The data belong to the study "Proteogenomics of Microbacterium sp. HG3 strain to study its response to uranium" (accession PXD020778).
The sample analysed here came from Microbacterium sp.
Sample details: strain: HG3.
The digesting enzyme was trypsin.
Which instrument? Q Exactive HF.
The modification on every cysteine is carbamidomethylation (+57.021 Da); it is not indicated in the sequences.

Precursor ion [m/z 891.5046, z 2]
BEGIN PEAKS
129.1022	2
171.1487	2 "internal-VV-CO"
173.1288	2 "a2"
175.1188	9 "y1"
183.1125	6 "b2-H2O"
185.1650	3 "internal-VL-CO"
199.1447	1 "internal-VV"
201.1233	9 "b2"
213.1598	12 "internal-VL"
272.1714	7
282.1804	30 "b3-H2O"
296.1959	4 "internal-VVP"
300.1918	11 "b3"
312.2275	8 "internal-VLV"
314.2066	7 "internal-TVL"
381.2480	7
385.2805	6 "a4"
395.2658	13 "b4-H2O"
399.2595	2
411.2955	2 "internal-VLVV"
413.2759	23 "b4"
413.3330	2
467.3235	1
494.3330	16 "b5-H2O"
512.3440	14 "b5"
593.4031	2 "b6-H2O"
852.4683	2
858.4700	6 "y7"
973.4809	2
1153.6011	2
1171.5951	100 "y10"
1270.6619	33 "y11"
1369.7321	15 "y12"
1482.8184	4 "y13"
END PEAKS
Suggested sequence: VTVLVVPTDEELQIAR
Estimated confidence: confident
Theoretical neutral mass: 1780.9935 Da; Error: +0.7 ppm; Matched intensity: 93%; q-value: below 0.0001; Residues whose order the peaks leave open: V1-T2, P7-D9, E10-A15